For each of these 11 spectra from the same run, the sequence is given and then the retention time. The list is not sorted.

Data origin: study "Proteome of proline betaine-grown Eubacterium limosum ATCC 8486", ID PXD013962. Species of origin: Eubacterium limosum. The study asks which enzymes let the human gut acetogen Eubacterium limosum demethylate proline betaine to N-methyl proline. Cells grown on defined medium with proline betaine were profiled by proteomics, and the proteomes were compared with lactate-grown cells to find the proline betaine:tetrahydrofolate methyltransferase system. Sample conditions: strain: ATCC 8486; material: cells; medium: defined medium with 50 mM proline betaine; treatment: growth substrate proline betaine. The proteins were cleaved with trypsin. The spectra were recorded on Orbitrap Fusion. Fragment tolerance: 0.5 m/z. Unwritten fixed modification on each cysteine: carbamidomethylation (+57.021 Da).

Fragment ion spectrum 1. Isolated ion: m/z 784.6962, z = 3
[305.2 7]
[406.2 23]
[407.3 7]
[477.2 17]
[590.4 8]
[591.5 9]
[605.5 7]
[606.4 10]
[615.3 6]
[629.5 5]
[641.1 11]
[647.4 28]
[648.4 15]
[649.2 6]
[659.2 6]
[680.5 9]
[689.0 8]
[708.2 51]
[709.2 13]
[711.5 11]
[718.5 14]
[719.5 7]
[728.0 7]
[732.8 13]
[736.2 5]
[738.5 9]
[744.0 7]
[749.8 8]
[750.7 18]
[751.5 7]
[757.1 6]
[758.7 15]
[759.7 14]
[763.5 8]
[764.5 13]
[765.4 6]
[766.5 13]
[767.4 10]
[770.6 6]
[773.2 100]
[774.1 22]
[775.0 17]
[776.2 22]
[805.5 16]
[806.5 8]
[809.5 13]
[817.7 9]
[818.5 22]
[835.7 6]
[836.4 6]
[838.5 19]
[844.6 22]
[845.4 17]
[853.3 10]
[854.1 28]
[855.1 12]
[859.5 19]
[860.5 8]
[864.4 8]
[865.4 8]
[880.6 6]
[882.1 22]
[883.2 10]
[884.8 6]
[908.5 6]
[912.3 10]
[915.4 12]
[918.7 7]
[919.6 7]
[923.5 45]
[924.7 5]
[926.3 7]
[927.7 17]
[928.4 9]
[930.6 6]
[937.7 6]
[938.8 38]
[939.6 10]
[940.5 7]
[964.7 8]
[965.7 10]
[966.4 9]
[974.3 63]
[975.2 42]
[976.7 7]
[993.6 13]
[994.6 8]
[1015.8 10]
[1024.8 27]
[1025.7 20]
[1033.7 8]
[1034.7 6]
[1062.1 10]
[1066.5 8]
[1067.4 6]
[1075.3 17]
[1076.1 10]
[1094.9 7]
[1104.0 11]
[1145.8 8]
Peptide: HFNAGIAECDLMGMSAGLATTGK - near certain
What each peak is: 305.2 -> y3, 406.2 -> y4, 477.2 -> y5, 590.4 -> y6, 647.4 -> y7, 718.5 -> y8, 805.5 -> y9, 993.6 -> y11, 757.1 -> y15(2+), 711.5 -> b7, 680.5 -> b12(2+), 882.1 -> b17(2+), 938.8 -> b18(2+), 974.3 -> b19(2+), 1024.8 -> b20(2+), 1075.3 -> b21(2+), 407.3 -> y4 iso1, 648.4 -> y7 iso1, 719.5 -> y8 iso1, 806.5 -> y9 iso1, 994.6 -> y11 iso1
RT (min): 32.2

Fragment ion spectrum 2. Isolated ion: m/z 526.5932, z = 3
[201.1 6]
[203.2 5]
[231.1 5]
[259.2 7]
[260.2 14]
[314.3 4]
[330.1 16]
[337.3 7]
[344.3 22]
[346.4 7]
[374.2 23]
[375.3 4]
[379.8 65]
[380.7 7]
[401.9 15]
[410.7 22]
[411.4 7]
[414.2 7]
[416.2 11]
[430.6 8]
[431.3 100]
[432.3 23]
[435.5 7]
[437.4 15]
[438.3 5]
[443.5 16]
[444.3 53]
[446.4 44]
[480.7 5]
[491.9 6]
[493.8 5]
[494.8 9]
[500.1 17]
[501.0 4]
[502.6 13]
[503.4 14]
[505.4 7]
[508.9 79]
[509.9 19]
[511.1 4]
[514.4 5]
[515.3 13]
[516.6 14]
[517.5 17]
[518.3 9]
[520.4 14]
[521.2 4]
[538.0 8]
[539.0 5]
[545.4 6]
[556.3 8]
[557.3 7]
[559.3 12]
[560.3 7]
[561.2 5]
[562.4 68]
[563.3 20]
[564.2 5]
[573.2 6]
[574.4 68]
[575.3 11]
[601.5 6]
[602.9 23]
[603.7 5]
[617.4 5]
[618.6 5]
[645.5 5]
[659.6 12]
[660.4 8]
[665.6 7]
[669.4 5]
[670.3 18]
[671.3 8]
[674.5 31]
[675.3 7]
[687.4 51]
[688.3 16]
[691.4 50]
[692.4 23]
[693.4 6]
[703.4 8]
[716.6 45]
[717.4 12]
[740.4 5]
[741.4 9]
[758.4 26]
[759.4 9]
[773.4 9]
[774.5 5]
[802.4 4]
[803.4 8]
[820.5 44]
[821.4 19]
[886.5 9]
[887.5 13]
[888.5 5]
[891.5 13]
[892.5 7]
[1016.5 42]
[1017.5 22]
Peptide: VMNASALAEEMGNLK - near certain
What each peak is: 260.2 -> y2, 374.2 -> y3, 431.3 -> y4, 562.4 -> y5, 691.4 -> y6, 820.5 -> y7, 410.7 -> y7(2+), 891.5 -> y8, 446.4 -> y8(2+), 617.4 -> y12(2+), 674.5 -> y13(2+), 231.1 -> b2, 416.2 -> b4, 687.4 -> b7, 344.3 -> b7(2+), 758.4 -> b8, 379.8 -> b8(2+), 887.5 -> b9, 444.3 -> b9(2+), 1016.5 -> b10, 508.9 -> b10(2+), 602.9 -> b12(2+), 716.6 -> b14(2+), 414.2 -> y4-NH3, 803.4 -> y7-NH3, 556.3 -> b6-H2O, 669.4 -> b7-H2O, 203.2 -> a2, 574.4 -> b11(2+) or b6, 375.3 -> y3 iso1, 432.3 -> y4 iso1, 563.3 -> y5 iso1, 688.3 -> b7 iso1, 692.4 -> y6 iso1, 759.4 -> b8 iso1, 821.4 -> y7 iso1, 888.5 -> b9 iso1, 892.5 -> y8 iso1, 1017.5 -> b10 iso1
RT (min): 31.4

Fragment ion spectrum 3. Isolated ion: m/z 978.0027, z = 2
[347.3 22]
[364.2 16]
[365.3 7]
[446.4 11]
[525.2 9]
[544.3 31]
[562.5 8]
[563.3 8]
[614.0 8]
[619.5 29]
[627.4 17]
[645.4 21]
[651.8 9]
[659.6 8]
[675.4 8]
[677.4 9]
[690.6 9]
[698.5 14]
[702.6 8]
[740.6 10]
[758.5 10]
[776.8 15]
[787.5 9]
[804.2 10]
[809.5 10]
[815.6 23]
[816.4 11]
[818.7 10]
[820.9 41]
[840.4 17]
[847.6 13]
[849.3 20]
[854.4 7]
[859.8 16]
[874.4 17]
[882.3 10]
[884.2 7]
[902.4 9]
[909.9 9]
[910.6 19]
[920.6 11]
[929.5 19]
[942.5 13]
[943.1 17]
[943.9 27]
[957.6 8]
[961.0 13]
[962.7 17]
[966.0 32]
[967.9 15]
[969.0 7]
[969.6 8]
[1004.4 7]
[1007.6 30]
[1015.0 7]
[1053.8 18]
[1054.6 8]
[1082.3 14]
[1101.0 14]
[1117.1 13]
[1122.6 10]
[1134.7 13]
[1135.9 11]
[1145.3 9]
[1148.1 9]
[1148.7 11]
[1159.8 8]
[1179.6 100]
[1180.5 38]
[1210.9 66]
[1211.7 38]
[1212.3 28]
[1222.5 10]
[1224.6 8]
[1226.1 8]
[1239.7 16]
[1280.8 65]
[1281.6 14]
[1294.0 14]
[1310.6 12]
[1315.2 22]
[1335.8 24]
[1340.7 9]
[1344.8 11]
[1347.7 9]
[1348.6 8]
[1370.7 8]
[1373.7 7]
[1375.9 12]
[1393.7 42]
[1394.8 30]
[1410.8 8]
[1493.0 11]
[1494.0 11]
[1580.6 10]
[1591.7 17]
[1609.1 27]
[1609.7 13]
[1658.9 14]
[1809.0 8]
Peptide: YVLSVITGDGFLDEVAEK - near certain
What each peak is: 347.3 -> y3, 446.4 -> y4, 690.6 -> y6, 1007.6 -> y9, 1122.6 -> y10, 1179.6 -> y11, 1280.8 -> y12, 1393.7 -> y13, 562.5 -> b5, 675.4 -> b6, 776.8 -> b7, 1609.1 -> b15, 1809.0 -> b17, 544.3 -> b5-H2O, 758.5 -> b7-H2O, 815.6 -> b8-H2O, 1134.7 -> b11-H2O, 816.4 -> b8-H2O iso1, 1180.5 -> y11 iso1, 1394.8 -> y13 iso1
RT (min): 37.2

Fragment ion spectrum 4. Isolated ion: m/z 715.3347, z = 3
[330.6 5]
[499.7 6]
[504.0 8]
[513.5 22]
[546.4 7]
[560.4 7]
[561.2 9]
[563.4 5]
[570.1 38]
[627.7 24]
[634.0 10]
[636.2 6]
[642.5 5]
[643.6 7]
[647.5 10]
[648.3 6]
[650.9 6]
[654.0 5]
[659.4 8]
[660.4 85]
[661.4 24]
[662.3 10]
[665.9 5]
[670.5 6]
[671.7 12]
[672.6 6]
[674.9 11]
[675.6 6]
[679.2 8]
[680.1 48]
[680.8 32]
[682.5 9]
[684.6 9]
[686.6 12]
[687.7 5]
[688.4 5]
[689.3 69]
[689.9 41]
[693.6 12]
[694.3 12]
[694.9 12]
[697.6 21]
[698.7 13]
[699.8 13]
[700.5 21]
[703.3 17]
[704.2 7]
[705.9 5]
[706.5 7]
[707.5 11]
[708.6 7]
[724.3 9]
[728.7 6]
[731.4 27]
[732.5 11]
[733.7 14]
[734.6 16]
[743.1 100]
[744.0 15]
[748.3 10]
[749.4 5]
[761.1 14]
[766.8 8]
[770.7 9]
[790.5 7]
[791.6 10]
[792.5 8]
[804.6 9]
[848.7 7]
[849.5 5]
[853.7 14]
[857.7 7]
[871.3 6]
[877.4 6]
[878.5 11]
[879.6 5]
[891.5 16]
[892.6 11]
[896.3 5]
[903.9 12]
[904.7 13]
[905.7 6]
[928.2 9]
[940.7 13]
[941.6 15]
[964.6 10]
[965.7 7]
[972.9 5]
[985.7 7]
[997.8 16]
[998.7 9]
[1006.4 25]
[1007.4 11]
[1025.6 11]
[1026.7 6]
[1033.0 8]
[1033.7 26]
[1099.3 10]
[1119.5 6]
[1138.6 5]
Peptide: NRPSYLFFIDCAPDSADR - near certain
What each peak is: 563.4 -> y5, 660.4 -> y6, 891.5 -> y8, 1006.4 -> y9, 1119.5 -> y10, 560.4 -> y10(2+), 634.0 -> y11(2+), 878.5 -> b7, 1025.6 -> b8, 513.5 -> b8(2+), 1138.6 -> b9, 570.1 -> b9(2+), 627.7 -> b10(2+), 743.1 -> b12(2+), 791.6 -> b13(2+), 928.2 -> b16(2+), 707.5 -> y12(2+) or b11(2+), 731.4 -> y7 or b6, 661.4 -> y6 iso1, 879.6 -> b7 iso1, 1007.4 -> y9 iso1, 1026.7 -> b8 iso1
RT (min): 31.9

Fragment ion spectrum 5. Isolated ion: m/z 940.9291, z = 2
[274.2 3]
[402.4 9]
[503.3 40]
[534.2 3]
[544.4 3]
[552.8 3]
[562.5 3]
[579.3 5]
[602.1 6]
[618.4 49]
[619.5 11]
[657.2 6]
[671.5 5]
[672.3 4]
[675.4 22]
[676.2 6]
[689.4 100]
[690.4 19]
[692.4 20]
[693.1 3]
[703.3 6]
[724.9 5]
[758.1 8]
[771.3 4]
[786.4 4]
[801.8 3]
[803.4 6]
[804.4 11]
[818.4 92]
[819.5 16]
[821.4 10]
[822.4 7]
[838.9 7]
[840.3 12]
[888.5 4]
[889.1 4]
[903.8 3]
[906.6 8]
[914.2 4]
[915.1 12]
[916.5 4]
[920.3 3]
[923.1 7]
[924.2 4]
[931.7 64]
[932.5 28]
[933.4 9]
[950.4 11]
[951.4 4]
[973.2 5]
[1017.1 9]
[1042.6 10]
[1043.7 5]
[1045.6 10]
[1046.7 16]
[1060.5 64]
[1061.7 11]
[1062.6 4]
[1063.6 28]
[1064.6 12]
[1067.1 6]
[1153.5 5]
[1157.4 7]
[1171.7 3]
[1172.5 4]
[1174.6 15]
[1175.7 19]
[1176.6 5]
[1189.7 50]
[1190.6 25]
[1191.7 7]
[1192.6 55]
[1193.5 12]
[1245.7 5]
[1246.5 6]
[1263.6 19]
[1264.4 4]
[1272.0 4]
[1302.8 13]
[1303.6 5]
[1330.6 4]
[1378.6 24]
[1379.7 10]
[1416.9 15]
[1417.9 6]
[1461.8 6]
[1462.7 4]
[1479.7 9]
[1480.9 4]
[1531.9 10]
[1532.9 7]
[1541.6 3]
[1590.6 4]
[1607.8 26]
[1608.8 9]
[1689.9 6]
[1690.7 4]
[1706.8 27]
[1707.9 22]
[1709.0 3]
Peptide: SDFDNLEELEADTQVR - near certain
What each peak is: 274.2 -> y2, 402.4 -> y3, 503.3 -> y4, 618.4 -> y5, 689.4 -> y6, 818.4 -> y7, 931.7 -> y8, 1060.5 -> y9, 1189.7 -> y10, 1302.8 -> y11, 1416.9 -> y12, 1531.9 -> y13, 840.3 -> y14(2+), 579.3 -> b5, 692.4 -> b6, 821.4 -> b7, 950.4 -> b8, 1063.6 -> b9, 1192.6 -> b10, 1263.6 -> b11, 1378.6 -> b12, 1479.7 -> b13, 1607.8 -> b14, 1706.8 -> b15, 671.5 -> y6-H2O, 1042.6 -> y9-H2O, 1171.7 -> y10-H2O, 675.4 -> b6-NH3, 803.4 -> b7-H2O, 804.4 -> b7-NH3, 1045.6 -> b9-H2O, 1174.6 -> b10-H2O, 1245.7 -> b11-H2O, 1246.5 -> b11-NH3, 1461.8 -> b13-H2O, 1590.6 -> b14-NH3, 1689.9 -> b15-NH3, 619.5 -> y5 iso1, 676.2 -> b6-NH3 iso1, 690.4 -> y6 iso1, 819.5 -> y7 iso1, 951.4 -> b8 iso1, 1043.7 -> y9-H2O iso1, 1061.7 -> y9 iso1, 1064.6 -> b9 iso1, 1190.6 -> y10 iso1, 1193.5 -> b10 iso1, 1264.4 -> b11 iso1, 1303.6 -> y11 iso1, 1379.7 -> b12 iso1, 1417.9 -> y12 iso1, 1480.9 -> b13 iso1, 1532.9 -> y13 iso1, 1608.8 -> b14 iso1, 1690.7 -> b15-NH3 iso1, 1707.9 -> b15 iso1
RT (min): 32.9

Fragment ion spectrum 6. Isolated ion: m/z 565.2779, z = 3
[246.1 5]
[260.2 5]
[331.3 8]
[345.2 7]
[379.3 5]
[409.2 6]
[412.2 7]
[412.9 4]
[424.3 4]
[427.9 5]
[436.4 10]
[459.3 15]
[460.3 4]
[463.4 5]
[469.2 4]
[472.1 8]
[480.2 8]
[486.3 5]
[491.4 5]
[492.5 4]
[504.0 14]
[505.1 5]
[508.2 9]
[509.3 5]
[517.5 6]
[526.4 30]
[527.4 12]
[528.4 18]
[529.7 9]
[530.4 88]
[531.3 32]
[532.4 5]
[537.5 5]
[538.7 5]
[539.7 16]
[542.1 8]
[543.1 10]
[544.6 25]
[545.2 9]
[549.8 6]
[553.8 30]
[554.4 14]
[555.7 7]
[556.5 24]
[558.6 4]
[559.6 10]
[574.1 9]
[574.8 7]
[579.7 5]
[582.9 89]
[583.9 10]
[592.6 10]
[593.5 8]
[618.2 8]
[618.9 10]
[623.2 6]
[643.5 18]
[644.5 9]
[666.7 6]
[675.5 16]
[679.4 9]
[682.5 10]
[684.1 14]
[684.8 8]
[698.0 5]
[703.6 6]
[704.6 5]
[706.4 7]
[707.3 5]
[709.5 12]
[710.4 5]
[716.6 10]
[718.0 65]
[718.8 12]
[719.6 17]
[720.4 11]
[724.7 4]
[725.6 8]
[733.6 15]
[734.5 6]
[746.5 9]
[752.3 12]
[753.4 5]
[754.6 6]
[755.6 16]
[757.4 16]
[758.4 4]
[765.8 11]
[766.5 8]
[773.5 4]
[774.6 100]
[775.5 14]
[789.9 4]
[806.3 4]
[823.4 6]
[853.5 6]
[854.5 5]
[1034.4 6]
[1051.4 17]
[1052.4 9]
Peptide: MNVYDEANNLAQALK - near certain
What each peak is: 260.2 -> y2, 331.3 -> y3, 459.3 -> y4, 530.4 -> y5, 643.5 -> y6, 757.4 -> y7, 379.3 -> y7(2+), 436.4 -> y8(2+), 675.5 -> y12(2+), 246.1 -> b2, 345.2 -> b3, 508.2 -> b4, 623.2 -> b5, 752.3 -> b6, 823.4 -> b7, 412.2 -> b7(2+), 469.2 -> b8(2+), 1051.4 -> b9, 526.4 -> b9(2+), 582.9 -> b10(2+), 682.5 -> b12(2+), 718.0 -> b13(2+), 774.6 -> b14(2+), 480.2 -> a4, 559.6 -> p-H2O(3+), 531.3 -> y5 iso1, 644.5 -> y6 iso1, 753.4 -> b6 iso1, 758.4 -> y7 iso1, 1052.4 -> b9 iso1
RT (min): 34.3

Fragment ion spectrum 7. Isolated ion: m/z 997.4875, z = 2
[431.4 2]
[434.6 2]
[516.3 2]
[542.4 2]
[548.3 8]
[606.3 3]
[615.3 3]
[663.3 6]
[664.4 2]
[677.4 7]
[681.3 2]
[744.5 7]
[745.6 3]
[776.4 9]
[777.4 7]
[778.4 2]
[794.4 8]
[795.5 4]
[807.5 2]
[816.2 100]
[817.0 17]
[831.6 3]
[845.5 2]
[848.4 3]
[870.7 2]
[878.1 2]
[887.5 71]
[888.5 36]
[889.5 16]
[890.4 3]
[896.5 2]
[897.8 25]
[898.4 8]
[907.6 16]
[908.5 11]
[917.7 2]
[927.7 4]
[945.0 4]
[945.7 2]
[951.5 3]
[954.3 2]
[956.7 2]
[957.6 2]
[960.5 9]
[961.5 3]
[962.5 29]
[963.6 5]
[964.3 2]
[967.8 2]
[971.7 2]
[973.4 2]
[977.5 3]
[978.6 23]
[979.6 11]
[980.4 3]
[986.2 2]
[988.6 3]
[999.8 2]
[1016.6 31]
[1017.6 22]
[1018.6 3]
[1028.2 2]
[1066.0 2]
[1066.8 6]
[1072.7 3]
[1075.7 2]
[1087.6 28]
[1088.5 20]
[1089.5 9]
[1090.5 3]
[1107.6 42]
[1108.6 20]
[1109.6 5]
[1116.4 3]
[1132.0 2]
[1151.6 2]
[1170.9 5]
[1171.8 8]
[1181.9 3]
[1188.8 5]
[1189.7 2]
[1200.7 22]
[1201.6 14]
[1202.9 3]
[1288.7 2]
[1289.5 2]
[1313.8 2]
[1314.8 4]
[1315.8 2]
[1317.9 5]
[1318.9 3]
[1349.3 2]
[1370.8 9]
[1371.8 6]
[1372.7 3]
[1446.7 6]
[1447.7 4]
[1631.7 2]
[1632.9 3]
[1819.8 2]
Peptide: EAYPYGLLAEPLENCVR - near certain
What each peak is: 548.3 -> y4, 677.4 -> y5, 887.5 -> y7, 1016.6 -> y8, 1087.6 -> y9, 1200.7 -> y10, 1313.8 -> y11, 1370.8 -> y12, 816.2 -> y14(2+), 897.8 -> y15(2+), 681.3 -> b6, 794.4 -> b7, 907.6 -> b8, 978.6 -> b9, 1107.6 -> b10, 1446.7 -> b13, 1819.8 -> b16, 606.3 -> b5-H2O, 663.3 -> b6-H2O, 776.4 -> b7-H2O, 960.5 -> b9-H2O, 988.6 -> p-H2O(2+), 664.4 -> b6-H2O iso1, 795.5 -> b7 iso1, 888.5 -> y7 iso1, 908.5 -> b8 iso1, 961.5 -> b9-H2O iso1, 979.6 -> b9 iso1, 1017.6 -> y8 iso1, 1088.5 -> y9 iso1, 1108.6 -> b10 iso1, 1201.6 -> y10 iso1, 1371.8 -> y12 iso1, 1447.7 -> b13 iso1
RT (min): 34.1

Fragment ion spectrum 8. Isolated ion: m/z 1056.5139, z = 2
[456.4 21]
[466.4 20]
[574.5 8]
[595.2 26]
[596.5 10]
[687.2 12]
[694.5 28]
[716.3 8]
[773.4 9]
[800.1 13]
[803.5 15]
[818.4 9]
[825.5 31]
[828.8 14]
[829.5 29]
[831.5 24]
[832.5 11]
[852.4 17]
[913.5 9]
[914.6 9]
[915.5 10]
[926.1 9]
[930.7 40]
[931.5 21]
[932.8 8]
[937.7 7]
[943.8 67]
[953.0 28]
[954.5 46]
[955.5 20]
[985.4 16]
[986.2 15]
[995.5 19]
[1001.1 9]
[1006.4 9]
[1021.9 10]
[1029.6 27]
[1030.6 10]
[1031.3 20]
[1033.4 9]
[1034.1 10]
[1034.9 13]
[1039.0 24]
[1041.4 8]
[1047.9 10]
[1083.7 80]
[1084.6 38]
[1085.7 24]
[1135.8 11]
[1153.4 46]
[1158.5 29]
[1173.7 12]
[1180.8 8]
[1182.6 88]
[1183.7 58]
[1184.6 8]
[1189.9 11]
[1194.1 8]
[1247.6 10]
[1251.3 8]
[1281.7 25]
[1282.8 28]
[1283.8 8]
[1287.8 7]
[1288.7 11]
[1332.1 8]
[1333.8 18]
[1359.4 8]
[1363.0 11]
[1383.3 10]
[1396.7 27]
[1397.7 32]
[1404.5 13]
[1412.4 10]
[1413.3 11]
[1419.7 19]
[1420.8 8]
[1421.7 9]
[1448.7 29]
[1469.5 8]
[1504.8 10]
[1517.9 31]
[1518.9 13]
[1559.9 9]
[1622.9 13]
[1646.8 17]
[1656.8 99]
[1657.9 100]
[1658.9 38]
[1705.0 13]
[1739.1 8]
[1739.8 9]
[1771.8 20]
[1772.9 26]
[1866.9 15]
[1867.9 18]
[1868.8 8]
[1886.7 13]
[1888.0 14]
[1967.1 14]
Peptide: LINDPYDVVEEMVEGYVK - near certain
What each peak is: 466.4 -> y4, 595.2 -> y5, 694.5 -> y6, 825.5 -> y7, 954.5 -> y8, 1083.7 -> y9, 1182.6 -> y10, 1281.7 -> y11, 1396.7 -> y12, 1559.9 -> y13, 1656.8 -> y14, 1771.8 -> y15, 943.8 -> y16(2+), 456.4 -> b4, 716.3 -> b6, 831.5 -> b7, 930.7 -> b8, 1029.6 -> b9, 1158.5 -> b10, 1287.8 -> b11, 1517.9 -> b13, 1646.8 -> b14, 1866.9 -> b16, 937.7 -> y8-NH3, 913.5 -> b8-NH3, 803.5 -> a7, 832.5 -> b7 iso1, 955.5 -> y8 iso1, 1030.6 -> b9 iso1, 1084.6 -> y9 iso1, 1183.7 -> y10 iso1, 1518.9 -> b13 iso1, 1657.9 -> y14 iso1, 1772.9 -> y15 iso1, 1867.9 -> b16 iso1
RT (min): 42.3

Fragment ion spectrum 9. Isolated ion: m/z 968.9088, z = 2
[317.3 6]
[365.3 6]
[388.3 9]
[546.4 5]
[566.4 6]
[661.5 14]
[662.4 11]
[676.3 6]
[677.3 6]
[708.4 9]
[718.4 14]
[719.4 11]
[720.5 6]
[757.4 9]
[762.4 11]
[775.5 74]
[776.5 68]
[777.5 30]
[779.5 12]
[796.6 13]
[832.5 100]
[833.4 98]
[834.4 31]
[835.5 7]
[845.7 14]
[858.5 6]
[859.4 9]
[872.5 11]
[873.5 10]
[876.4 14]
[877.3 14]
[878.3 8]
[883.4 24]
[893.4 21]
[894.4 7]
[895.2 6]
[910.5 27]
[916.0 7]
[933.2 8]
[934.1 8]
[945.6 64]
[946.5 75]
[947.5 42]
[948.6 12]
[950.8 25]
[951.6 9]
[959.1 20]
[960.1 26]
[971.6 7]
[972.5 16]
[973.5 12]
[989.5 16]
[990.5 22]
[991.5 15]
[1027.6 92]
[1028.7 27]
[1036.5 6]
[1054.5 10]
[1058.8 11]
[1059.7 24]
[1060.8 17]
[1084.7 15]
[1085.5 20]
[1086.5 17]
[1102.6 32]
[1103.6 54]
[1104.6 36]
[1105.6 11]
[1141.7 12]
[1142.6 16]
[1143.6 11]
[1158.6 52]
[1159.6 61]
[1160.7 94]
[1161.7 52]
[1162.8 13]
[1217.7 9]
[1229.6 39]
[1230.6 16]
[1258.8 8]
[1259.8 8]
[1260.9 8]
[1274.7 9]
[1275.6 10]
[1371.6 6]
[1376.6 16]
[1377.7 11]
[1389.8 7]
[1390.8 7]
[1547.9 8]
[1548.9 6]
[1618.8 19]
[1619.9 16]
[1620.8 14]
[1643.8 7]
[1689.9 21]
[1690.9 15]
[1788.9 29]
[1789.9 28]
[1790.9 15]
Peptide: ANMDEFAMGSSTENSAFK - near certain
What each peak is: 365.3 -> y3, 566.4 -> y5, 796.6 -> y7, 883.4 -> y8, 1027.6 -> y10, 1158.6 -> y11, 1229.6 -> y12, 1376.6 -> y13, 876.4 -> y16(2+), 317.3 -> b3, 708.4 -> b6, 779.5 -> b7, 910.5 -> b8, 1054.5 -> b10, 1371.6 -> b13, 1643.8 -> b16, 762.4 -> b7-NH3, 893.4 -> b8-NH3, 1036.5 -> b10-H2O, 1141.7 -> b11 or y11-NH3, 960.1 -> p-H2O(2+), 894.4 -> b8-NH3 iso1, 1028.7 -> y10 iso1, 1230.6 -> y12 iso1, 1377.7 -> y13 iso1
RT (min): 28.7

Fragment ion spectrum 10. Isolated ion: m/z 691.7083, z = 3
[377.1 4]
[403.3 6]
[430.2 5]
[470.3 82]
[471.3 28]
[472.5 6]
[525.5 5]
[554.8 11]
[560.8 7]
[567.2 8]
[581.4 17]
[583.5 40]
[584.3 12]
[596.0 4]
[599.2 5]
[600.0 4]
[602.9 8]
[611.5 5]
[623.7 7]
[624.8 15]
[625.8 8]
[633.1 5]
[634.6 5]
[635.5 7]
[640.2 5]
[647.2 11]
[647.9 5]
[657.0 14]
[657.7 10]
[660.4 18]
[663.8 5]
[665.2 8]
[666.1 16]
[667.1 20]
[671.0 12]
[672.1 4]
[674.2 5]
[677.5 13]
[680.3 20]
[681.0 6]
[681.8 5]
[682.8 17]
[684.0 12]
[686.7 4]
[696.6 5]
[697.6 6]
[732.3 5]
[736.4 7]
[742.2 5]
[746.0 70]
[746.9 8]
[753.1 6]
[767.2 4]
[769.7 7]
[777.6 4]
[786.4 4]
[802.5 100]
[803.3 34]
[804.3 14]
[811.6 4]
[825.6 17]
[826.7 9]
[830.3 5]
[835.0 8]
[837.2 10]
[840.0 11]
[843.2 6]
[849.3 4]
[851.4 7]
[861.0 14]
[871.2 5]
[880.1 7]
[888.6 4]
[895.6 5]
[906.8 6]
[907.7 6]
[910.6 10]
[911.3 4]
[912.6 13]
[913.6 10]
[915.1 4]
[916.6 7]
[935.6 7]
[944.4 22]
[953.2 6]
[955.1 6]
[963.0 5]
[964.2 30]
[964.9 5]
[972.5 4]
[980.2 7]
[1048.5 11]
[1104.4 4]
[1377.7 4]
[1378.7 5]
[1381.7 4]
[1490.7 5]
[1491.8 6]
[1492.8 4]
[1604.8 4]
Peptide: DAGADYVIQDLSELIPLIK - near certain
What each peak is: 470.3 -> y4, 583.5 -> y5, 696.6 -> y6, 825.6 -> y7, 912.6 -> y8, 880.1 -> y15(2+), 944.4 -> y17(2+), 430.2 -> b5, 1048.5 -> b10, 581.4 -> b11(2+), 624.8 -> b12(2+), 1377.7 -> b13, 1490.7 -> b14, 746.0 -> b14(2+), 802.5 -> b15(2+), 964.2 -> b18(2+), 895.6 -> y8-NH3, 680.3 -> b13-H2O(2+), 471.3 -> y4 iso1, 584.3 -> y5 iso1, 826.7 -> y7 iso1
RT (min): 46.6

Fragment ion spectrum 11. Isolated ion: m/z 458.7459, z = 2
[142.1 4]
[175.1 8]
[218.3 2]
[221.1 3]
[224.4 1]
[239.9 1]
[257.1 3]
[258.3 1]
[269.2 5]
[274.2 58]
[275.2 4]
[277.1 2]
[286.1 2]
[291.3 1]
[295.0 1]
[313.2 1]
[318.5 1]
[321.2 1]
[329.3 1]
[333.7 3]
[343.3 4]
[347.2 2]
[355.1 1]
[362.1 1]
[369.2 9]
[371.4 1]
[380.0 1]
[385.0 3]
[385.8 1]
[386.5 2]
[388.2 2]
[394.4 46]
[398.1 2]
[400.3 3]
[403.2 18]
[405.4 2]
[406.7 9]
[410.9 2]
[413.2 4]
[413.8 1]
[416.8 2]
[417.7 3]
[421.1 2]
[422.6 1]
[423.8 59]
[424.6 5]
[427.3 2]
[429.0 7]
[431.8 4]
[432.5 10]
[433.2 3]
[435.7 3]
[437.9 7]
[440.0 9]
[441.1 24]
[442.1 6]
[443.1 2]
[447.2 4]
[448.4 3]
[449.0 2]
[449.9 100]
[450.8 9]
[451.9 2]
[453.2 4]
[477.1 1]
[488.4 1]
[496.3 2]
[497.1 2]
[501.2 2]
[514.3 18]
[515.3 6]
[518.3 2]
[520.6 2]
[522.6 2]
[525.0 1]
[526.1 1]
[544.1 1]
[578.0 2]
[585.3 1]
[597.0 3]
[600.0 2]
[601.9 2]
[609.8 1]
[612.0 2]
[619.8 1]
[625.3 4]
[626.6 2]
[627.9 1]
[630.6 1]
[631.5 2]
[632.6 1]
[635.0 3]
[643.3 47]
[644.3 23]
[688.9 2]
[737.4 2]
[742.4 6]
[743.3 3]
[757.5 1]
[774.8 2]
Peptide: ERLDEVR - near certain
What each peak is: 175.1 -> y1, 274.2 -> y2, 403.2 -> y3, 394.4 -> y6(2+), 286.1 -> b2, 514.3 -> b4, 643.3 -> b5, 742.4 -> b6, 501.2 -> y4-NH3, 269.2 -> b2-NH3, 625.3 -> b5-H2O, 449.9 -> p-H2O(2+), 515.3 -> b4 iso1, 644.3 -> b5 iso1, 743.3 -> b6 iso1
RT (min): 17.0